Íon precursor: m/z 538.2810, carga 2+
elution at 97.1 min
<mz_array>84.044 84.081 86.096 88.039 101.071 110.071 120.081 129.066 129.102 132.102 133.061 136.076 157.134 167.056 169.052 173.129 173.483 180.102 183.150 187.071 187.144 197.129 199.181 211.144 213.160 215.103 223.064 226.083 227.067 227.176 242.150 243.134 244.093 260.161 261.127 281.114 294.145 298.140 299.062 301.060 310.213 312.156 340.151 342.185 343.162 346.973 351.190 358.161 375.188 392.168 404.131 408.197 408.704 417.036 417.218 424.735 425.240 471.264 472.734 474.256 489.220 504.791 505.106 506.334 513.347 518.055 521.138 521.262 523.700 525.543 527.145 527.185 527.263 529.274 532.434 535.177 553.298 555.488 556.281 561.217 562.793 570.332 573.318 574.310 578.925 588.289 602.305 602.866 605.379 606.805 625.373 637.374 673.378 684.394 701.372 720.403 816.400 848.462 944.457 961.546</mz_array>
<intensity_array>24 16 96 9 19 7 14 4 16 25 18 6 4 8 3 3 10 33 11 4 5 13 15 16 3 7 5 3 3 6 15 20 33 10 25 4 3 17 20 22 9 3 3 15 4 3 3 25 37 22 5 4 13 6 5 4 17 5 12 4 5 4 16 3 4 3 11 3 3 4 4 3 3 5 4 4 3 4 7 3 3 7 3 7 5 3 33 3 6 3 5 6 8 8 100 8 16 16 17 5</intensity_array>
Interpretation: LM(ox)MPLVDQL (very likely)
Formula: C47H82N10O14S2
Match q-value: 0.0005
Source protein: HEAT repeat-containing protein 1 (HEATR1, Q9H583)
Location: 2019-2027
Neutral mass: 1074.547 Da
Fragment matches: immonium Q-17 (84.04), immonium L/I (86.10), immonium D (88.04), immonium Q (101.07), y1 (132.10), b2-64 (197.13), y2-18 (242.15), y2-17 (243.13), y2 (260.16), b2 (261.13), int. PLV (310.21), int. MPL (342.19), int. VDQ (343.16), y3-17 (358.16), y3 (375.19), b3 (392.17), int. PLVD (425.24), y4 (474.26), b4 (489.22), prec-18(2+) (529.27), int. PLVDQ (553.30), a5 (574.31), b5 (602.31), b6-64 (637.37), a6 (673.38), y6 (684.39), b6 (701.37), b7 (816.40), b8 (944.46)

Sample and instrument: Sample source (organism): Homo sapiens. Sample conditions: run type: fraction series; strain: SK-N-MC expressing HLA-A*02:01; material: cells; health: Ewing sarcoma; treatment: interferon gamma; dose: 100 IU/mL; time: 24 h; extract: HLA class I peptides (bb7.2 immunoprecipitation); fraction: 6. Measurement was carried out with no protease digestion. Acquisition details: instrument Orbitrap Fusion, fragmentation HCD.